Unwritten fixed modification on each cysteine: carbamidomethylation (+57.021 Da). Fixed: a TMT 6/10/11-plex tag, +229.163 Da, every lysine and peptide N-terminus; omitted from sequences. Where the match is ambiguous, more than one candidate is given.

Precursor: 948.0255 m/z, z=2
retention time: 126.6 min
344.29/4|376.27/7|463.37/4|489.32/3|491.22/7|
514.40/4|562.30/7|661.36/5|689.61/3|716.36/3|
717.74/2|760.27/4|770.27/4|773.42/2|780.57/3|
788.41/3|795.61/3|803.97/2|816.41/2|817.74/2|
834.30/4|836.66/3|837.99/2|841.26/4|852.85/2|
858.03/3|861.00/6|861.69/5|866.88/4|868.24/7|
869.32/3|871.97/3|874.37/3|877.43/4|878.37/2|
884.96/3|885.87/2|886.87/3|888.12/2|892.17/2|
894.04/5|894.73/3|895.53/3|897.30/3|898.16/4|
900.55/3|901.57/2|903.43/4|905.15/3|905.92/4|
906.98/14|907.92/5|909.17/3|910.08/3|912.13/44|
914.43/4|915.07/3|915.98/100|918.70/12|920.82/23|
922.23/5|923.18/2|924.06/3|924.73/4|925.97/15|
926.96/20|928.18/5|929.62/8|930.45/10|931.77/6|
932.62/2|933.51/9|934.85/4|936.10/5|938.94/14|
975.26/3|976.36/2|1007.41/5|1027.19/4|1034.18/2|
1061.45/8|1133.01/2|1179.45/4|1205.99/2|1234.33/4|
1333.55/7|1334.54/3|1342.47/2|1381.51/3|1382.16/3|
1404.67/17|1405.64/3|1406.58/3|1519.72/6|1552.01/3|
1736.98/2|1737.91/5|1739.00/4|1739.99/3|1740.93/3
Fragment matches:
344.29 → b1
376.27 → y1
491.22 → b2
562.30 → y3
661.36 → y4
716.36 → b4
773.42 → b5
903.43 → b6-NH3
938.94 → precursor-H2O^2
1404.67 → y11
1405.64 → y11 iso1
1519.72 → b12
Best candidate: NFPQGFNTVVGEK
Estimated probability: 99%
Monoisotopic mass: 1894.0354 Da; Error: +0.5 ppm; Intensity explained: 14%; Backbone bonds with an ion: 7 of 12; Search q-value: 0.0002; Source protein: ATP-binding cassette sub-family B member 10, mitochondrial (ABCB10, Q9NRK6); Species: Homo sapiens; Stretches of unproven order: P3-Q4, F6-V9, G11-E12

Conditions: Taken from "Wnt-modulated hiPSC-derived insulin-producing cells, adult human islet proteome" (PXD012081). The sample material stems from Homo sapiens. The sample: run type: fraction series; material: hiPSC-derived pancreatic endocrine cells and adult pancreatic islets (mixed in TMT pool); extract: basic pH reversed-phase peptide fraction. Protease used: trypsin. The instrument in this experiment was Orbitrap Fusion; ions were fragmented by CID. Fragment tolerance: 0.5 m/z.